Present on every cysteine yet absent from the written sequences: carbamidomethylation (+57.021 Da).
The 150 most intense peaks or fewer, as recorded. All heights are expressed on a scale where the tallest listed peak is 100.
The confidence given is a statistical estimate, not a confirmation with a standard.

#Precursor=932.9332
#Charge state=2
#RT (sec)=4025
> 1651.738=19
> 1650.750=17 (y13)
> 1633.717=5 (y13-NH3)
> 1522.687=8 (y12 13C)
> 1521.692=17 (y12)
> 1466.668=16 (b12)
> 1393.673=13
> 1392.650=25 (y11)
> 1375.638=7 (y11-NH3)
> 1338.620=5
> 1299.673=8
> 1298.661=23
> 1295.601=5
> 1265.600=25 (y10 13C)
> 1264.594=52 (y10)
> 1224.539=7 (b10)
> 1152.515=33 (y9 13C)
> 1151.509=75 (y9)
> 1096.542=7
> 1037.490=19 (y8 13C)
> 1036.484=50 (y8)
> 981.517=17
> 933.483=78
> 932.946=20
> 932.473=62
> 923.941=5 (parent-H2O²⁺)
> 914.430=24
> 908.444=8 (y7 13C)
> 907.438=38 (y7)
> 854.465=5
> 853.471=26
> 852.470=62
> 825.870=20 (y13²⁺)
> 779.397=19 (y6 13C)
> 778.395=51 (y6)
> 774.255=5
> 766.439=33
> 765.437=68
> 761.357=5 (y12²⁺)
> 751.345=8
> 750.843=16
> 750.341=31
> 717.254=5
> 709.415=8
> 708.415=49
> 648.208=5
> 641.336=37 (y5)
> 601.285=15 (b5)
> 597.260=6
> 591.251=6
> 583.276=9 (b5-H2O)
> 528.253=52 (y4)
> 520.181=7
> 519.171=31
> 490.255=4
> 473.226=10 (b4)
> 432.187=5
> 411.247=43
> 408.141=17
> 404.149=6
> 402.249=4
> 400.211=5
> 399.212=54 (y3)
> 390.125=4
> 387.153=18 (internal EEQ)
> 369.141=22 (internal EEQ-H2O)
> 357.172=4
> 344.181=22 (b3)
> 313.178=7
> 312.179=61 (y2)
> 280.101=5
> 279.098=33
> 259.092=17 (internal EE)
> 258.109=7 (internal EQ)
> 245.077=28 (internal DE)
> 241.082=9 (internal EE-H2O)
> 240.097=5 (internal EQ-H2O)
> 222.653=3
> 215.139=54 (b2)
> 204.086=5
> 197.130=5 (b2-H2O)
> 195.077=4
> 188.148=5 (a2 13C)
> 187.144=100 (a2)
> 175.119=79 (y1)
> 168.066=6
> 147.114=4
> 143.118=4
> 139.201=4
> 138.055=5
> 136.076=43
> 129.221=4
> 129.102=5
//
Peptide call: TIEEQLDEEHLESHR
Probability: 0.99
Other possibilities: none
Modifications: none
Chemical formula: C77H121N23O31
Mass error: -4.3 ppm
Intensity explained: 56%
Protein's organism: Mus musculus

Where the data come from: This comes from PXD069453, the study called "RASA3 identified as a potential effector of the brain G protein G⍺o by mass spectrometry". Sample from Mus musculus. Sample conditions: material: whole brain lysate immunoprecipitate; treatment: control IgG IP; extract: gel plug in-gel tryptic digest. The protease used was trypsin. The instrument was Q Exactive Plus, and the fragmentation method was HCD.